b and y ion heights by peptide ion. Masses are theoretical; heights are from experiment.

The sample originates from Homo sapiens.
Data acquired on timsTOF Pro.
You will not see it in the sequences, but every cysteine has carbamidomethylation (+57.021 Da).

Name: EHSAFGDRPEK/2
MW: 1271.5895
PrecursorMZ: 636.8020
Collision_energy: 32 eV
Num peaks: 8
267.109 100 b2
425.178 61 b4
529.309 44 y4
701.358 53 y6
744.295 73 b7
848.426 34 y7
919.463 63 y8
1006.495 58 y9

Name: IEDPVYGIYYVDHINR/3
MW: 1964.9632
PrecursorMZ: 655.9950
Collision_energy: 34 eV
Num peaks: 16
243.134 100 b2
458.735 75 y7++
539.305 64 y4
540.267 20 y8++
625.320 68 y10++
654.332 63 y5
706.852 50 y11++
753.400 94 y6
774.367 82 b7
804.912 80 y13++
862.426 59 y14++
916.464 38 y7
1079.527 44 y8
1192.611 7 y9
1249.632 29 y10
1412.696 51 y11

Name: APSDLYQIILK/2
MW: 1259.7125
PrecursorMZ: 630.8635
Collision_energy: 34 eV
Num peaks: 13
260.197 85 y2
371.156 84 b4
373.281 62 y3
484.240 85 b5
486.365 100 y4
614.424 92 y5
647.304 39 b6
775.362 66 b7
777.487 62 y6
888.446 29 b8
890.571 51 y7
1005.598 56 y8
1092.630 76 y9

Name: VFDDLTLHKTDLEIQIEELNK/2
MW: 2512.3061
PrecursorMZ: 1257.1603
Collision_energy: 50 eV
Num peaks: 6
632.325 46 y5
804.414 100 b7
941.473 87 b8
986.552 28 y8
1069.568 69 b9
1572.848 49 y13

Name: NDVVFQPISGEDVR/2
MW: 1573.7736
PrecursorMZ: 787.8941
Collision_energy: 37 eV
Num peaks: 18
230.077 11 b2
274.187 26 y2
329.146 100 b3
389.214 42 y3
428.214 68 b4
575.278 19 y5
575.282 47 b5
662.310 29 y6
703.341 16 b6
775.394 13 y7
800.394 9 b7
872.447 91 y8
913.478 21 b8
1000.506 27 y9
1000.510 29 b9
1147.574 47 y10
1246.643 22 y11
1345.711 22 y12

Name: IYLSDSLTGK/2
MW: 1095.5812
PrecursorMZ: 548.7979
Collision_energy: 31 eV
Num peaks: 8
277.155 35 b2
305.182 40 y3
505.298 39 y5
620.325 39 y6
707.357 100 y7
820.441 62 y8
950.483 40 b9
983.504 18 y9

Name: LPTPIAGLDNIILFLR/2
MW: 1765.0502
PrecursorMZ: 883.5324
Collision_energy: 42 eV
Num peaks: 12
312.192 66 b3
435.271 80 y3
522.329 100 b5
548.355 94 y4
593.366 32 b6
774.524 52 y6
888.567 53 y7
1003.594 82 y8
1116.678 7 y9
1173.699 78 y10
1244.736 31 y11
1555.921 47 y14

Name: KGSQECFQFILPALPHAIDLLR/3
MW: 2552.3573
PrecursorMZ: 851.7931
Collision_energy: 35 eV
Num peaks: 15
401.214 75 b4
467.777 70 y8++
556.745 74 b9++
608.364 100 y11++
669.829 54 b11++
700.435 49 y6
927.472 71 b16++
934.547 21 y8
965.415 34 b8
1077.046 25 b19++
1112.483 29 b9
1133.588 51 b20++
1215.721 36 y11
1225.567 42 b10
1338.651 32 b11

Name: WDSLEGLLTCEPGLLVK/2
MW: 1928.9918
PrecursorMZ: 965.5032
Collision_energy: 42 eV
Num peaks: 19
359.265 42 y3
389.146 33 b3
502.230 46 b4
529.371 20 y5
626.424 35 y6
631.272 57 b5
688.294 34 b6
755.466 18 y7
801.378 27 b7
914.462 24 b8
915.497 22 y8
1015.509 23 b9
1016.544 76 y9
1129.629 100 y10
1175.540 20 b10
1242.713 13 y11
1299.734 23 y12
1428.777 22 y13
1628.893 3 y15